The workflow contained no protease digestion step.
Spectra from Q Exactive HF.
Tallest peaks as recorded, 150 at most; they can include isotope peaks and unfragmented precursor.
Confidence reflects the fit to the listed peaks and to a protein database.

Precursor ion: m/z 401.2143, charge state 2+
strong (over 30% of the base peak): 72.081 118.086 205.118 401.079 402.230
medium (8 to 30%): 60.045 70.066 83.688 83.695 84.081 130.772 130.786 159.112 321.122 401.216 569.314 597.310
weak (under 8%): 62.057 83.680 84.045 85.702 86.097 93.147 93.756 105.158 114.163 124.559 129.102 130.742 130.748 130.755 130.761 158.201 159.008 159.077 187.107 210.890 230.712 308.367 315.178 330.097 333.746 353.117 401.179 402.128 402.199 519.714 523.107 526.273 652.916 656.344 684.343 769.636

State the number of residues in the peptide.
Number of residues: 9.

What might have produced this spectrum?
GTRGPGASV
Assignment confidence: confident, 99%

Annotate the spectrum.
60.045: S immonium; 70.066: P immonium; 72.081: V immonium; 118.086: y1; 159.077: b2; 187.107: y2-H2O; 205.118: y2; 315.178: b3; 401.216: precursor++; 526.273: b6; 569.314: a7; 597.310: b7; 656.344: a8; 684.343: b8

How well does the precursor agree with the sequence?
The mass error is 0.0 ppm, as the calculated m/z is 401.2143.

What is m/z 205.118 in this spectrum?
At m/z 205.118 the ion is y2, which denotes the last 2 residues (SV), charge 1+.